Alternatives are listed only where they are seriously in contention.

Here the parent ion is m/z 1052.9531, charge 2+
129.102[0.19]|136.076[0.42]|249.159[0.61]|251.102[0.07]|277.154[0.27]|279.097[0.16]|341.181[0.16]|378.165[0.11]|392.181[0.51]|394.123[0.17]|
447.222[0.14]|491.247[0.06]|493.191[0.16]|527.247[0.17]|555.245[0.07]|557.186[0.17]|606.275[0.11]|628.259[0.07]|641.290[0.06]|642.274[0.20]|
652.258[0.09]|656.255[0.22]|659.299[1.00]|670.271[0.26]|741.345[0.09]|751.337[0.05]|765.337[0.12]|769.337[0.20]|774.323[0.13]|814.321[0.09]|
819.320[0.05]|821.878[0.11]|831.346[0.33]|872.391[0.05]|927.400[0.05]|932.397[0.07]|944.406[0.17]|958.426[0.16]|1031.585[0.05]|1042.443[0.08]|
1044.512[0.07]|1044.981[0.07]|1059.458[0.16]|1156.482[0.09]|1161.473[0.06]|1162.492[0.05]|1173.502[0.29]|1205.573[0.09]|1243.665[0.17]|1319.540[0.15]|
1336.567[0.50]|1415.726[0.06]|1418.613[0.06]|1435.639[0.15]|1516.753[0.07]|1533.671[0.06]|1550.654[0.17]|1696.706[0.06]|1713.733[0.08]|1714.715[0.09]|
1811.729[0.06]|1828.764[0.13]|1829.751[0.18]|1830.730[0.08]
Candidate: IYDYDVYNDLGDPDSNAR
Conf.: 0.99
Modified residues: none | Theoretical neutral mass: 2103.9021 Da | Error: -5.0 ppm | Share of listed intensity explained: 75% | Measured neutral mass: 2103.892 Da
Fragment annotation: 659.30 y6, 249.16 a2, 392.18 b3, 1336.57 y12, 136.08 imm. Y, 831.35 y8, 1173.50 y11, 277.15 b2, 670.27 b5, 642.27 y6-NH3, 769.34 b6, 557.19 int. YDYD, 394.12 int. DYD, 527.25 a4, 1550.65 y14, 493.19 int. DYDV, 279.10 int. YD, 1059.46 y10, 1435.64 y13, 1319.54 y12-NH3, 1828.76 y16, 774.32 y7, 378.17 int. YDV, 1156.48 y11-NH3, 741.35 a6, 652.26 b5-H2O, 814.32 y8-NH3, 1042.44 y10-NH3, 1713.73 y15, 555.25 b4, 932.40 b7, 251.10 int. YD-CO, 641.29 y6-H2O, 1811.73 y16-NH3, 1696.71 y15-NH3, 1418.61 y13-NH3, 1161.47 b9, 1533.67 y14-NH3, 927.40 y9-NH3, 751.34 b6-H2O

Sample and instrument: Sample details: material: tempeh; extract: SDS lysate, S-Trap tryptic peptides. The proteins were cleaved with trypsin. Which instrument and fragmentation? Orbitrap Exploris 480 and HCD.